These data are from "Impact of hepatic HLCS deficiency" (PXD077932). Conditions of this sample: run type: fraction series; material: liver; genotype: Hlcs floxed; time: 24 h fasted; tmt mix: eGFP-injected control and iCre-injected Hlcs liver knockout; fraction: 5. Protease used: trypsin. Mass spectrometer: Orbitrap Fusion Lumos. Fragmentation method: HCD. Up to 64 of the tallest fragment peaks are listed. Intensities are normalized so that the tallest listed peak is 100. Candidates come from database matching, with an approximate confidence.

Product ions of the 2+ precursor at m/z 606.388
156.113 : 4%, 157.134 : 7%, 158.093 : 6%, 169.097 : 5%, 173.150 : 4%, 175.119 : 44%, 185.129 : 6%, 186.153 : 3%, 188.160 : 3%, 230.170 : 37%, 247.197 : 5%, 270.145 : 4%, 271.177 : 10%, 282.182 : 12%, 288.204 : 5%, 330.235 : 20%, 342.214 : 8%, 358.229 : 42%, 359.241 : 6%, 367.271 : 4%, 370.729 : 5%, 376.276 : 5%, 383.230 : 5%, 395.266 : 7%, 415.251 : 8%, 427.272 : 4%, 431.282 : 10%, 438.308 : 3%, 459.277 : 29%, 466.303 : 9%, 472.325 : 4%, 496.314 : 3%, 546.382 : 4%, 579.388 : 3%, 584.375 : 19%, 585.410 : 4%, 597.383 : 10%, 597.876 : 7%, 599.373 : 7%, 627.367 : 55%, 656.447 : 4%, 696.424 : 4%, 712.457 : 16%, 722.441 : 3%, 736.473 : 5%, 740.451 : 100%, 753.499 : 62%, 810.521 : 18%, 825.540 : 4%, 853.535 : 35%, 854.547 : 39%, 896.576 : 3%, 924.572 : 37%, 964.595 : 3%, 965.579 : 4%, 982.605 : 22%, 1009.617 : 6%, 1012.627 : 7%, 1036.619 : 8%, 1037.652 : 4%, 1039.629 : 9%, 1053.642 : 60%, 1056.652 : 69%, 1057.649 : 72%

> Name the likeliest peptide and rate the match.
[TMT6plex]-QTPALIAIR
Match confidence: very high

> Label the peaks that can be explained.
175.119 y1, 288.204 y2, 359.241 y3, 472.325 y4, 585.410 y5, 656.447 y6, 753.499 y7, 854.547 y8, 358.229 b1, 459.277 b2, 627.367 b4, 740.451 b5, 853.535 b6, 924.572 b7, 1037.652 b8, 158.093 y1-NH3, 271.177 y2-NH3, 342.214 y3-NH3, 736.473 y7-NH3, 722.441 b5-H2O, 330.235 a1, 431.282 a2, 599.373 a4, 712.457 a5, 825.540 a6, 896.576 a7, 597.383 parent-H2O 2+, 597.876 parent-NH3 2+, 157.134 internal AL-CO, 169.097 internal PA, 185.129 internal AL, 270.145 internal TPA, 282.182 internal PAL, 383.230 internal TPAL, 395.266 internal PALI, 466.303 internal PALIA, 579.388 internal PALIAI, 230.170 cleaved tag

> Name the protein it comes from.
3-alpha-hydroxysteroid dehydrogenase type 1 (Akr1c14, Q91WT7), residues 250 to 258.